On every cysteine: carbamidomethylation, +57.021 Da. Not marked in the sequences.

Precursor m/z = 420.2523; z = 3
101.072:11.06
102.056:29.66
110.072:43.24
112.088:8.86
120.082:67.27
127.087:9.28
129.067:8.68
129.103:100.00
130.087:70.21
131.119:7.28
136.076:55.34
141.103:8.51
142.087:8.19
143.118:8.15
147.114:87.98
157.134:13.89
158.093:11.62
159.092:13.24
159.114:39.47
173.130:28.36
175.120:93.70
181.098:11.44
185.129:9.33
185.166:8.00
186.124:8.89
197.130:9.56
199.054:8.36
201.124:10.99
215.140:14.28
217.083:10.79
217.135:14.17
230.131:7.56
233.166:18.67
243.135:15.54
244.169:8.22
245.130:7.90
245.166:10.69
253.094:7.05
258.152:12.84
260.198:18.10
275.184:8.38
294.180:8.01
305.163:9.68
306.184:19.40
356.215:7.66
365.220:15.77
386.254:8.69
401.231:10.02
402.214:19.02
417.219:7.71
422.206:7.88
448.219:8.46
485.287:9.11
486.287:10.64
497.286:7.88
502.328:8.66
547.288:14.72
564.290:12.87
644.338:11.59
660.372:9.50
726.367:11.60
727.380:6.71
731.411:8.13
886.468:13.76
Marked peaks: immonium E 102.056; immonium R-NH3 112.088; y1-H2O 129.103; y1-NH3 130.087; y1 147.114; b4 2+ 258.152; y2 260.198; b3 386.254; b4-H2O 497.286; y4 502.328; b5 644.338; b7 886.468
Suggested sequence: RTKEEIELLK, probability 99%
Mods: none
Elemental formula: C55H99N15O18
Precursor error: +4.6 ppm
Matched intensity: 32%
Cleavages seen: 7 of 9
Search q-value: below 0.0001
From protein: Mitochondrial 37S ribosomal protein PET123 (CAALFM_C600550WA, Q59NG6)
Location: 171-180
Organism: Candida albicans
Measured neutral mass: 1257.735 Da
Order not fixed by the main ion series: R1-K3

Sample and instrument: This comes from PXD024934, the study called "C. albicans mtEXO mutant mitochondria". This sample is of Candida albicans origin. The proteins were cleaved with trypsin. Instrument: LTQ Orbitrap Elite; fragmentation: HCD.